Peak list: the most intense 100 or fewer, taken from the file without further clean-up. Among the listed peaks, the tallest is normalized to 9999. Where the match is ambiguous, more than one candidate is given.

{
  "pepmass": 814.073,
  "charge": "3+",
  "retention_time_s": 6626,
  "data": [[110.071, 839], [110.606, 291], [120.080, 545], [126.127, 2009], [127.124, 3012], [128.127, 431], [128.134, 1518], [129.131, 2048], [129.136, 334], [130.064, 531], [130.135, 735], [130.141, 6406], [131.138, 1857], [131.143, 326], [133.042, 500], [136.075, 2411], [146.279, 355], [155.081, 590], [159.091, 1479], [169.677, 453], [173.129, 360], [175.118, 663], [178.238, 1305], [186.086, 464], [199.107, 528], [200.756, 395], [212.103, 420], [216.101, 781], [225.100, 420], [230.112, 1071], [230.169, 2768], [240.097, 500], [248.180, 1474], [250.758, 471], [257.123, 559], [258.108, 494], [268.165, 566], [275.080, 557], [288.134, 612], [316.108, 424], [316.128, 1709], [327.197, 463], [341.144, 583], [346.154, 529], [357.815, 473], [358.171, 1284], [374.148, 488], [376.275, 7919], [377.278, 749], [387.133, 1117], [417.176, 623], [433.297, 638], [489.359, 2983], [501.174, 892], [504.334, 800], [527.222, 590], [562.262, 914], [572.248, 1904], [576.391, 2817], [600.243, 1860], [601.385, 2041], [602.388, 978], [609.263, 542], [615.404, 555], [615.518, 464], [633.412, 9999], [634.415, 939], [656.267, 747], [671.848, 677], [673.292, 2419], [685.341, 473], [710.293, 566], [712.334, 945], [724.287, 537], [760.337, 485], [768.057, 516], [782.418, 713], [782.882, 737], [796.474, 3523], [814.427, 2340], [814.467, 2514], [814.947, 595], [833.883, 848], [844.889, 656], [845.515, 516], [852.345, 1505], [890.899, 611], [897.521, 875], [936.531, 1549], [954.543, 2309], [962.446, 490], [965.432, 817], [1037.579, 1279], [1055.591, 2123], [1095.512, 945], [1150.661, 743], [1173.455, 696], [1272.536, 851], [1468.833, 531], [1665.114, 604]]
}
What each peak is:
376.28,y1
489.36,y2
576.39,y3
633.41,y4
796.47,y5
897.52,y6
954.54,y7
1055.59,y8
316.13,b2
417.18,b3
673.29,b5
1173.46,b10
1272.54,b11
615.40,y4-H2O
936.53,y7-H2O
1037.58,y8-H2O
1150.66,y9-H2O
527.22,b4-H2O
656.27,b5-NH3
288.13,a2
212.10,int(TQ-H2O)
230.11,int(TQ)
257.12,int(QQ)
275.08,int(C[Carbamidomethyl]GG)
358.17,int(TQQ)
374.15,int(C[Carbamidomethyl]GGV)
387.13,int(PEC[Carbamidomethyl])
501.17,int(PEC[Carbamidomethyl]GG)
600.24,int(PEC[Carbamidomethyl]GGV)
133.04,imm(C(cam))
136.08,imm(Y)
159.09,imm(W)
230.17,whole tag
126.13,reporter
127.12,reporter
128.13,reporter
128.13,reporter
129.13,reporter
129.14,reporter
130.14,reporter
130.14,reporter
131.14,reporter
131.14,reporter
377.28,y1 iso1
634.42,y4 iso1
Top hit: WETQQPEC[Carbamidomethyl]GGVLTGTYGSIK[TMT6plex] (prob. 99%)
Modifications: carbamidomethylation on C8 and a TMT 6/10/11-plex tag on K20 | Calculated mass: 2439.1943 Da | Bond coverage: 13 of 19 | Source protein: Cubilin (CUBN, A0ABI7YTC7) | Position in protein: 580-599 | Taxon: Felis catus

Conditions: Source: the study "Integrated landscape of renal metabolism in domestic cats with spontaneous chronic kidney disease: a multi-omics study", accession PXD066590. Source species: Felis catus. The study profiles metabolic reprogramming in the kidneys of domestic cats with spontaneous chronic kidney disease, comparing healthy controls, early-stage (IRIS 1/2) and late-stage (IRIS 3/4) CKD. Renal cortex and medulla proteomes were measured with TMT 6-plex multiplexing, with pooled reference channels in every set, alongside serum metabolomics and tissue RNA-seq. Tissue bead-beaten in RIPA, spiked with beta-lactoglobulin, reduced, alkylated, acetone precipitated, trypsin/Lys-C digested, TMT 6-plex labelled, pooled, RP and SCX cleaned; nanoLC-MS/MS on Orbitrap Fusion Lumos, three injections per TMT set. The sample: material: kidney cortex. Enzyme used for proteolysis: trypsin. Mass spectrometer used: Orbitrap Fusion Lumos.